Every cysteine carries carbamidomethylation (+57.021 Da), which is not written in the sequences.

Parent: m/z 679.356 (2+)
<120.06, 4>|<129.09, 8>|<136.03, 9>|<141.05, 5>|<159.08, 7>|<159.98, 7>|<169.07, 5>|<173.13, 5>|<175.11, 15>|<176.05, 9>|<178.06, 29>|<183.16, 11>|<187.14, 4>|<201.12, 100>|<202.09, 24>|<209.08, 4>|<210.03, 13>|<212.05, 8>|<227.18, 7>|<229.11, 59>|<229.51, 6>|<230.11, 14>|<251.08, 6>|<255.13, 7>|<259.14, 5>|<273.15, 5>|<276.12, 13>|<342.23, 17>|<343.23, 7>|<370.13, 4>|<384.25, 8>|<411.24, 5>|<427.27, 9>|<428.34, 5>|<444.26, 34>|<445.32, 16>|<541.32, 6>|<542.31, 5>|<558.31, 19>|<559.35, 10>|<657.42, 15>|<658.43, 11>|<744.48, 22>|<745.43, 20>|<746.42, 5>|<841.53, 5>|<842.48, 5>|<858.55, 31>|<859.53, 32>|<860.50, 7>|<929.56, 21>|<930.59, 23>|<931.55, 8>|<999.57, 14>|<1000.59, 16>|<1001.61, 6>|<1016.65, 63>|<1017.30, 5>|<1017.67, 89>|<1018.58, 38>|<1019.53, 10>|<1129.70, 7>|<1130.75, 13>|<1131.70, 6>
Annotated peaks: 175.11: y1, 276.12: y2, 444.26: y4, 558.31: y5, 657.42: y6, 744.48: y7, 858.55: y8, 929.56: y9, 1016.65: y10, 1129.70: y11, 229.11: b2, 342.23: b3, 259.14: y2-NH3, 427.27: y4-NH3, 541.32: y5-NH3, 841.53: y8-NH3, 999.57: y10-NH3, 411.24: b4-H2O, 201.12: a2
Best hit: DLLSANSVNPATR (0.99)
Theoretical neutral mass: 1356.6997 Da
Explained intensity: 46%
Bonds covered: 10 of 12
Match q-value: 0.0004

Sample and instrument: Protease for the digest: trypsin. Tandem mass spectra were obtained by HCD. Fragment tolerance: 0.5 m/z.